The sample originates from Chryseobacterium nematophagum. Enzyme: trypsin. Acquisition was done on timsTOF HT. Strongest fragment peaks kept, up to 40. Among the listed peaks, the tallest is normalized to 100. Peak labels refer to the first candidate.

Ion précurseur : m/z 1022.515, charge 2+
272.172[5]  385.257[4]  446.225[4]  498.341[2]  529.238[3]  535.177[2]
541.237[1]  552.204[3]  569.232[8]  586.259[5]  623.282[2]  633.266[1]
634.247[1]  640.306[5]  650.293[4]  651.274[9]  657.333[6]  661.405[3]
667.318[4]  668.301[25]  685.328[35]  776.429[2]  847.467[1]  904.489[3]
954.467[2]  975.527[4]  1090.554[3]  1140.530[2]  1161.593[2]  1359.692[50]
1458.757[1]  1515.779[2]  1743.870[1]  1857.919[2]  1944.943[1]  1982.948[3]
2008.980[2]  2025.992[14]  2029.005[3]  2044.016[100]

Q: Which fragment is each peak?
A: 272.172 y2, 385.257 y3, 498.341 y4, 661.405 y5, 776.429 y6, 847.467 y7, 904.489 y8, 975.527 y9, 1090.554 y10, 1161.593 y11, 1359.692 y13, 1458.757 y14, 1515.779 y15, 1743.870 y17, 1857.919 y18, 1944.943 y19, 529.238 b5, 586.259 b6, 685.328 b7, 954.467 b10, 1140.530 b12, 569.232 b6-NH3, 667.318 b7-H2O, 668.301 b7-NH3, 657.333 a7, 2044.016 precursor

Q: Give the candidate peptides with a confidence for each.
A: VSNNNGVPTADAGADYIIPR
Confidence in the match: almost certain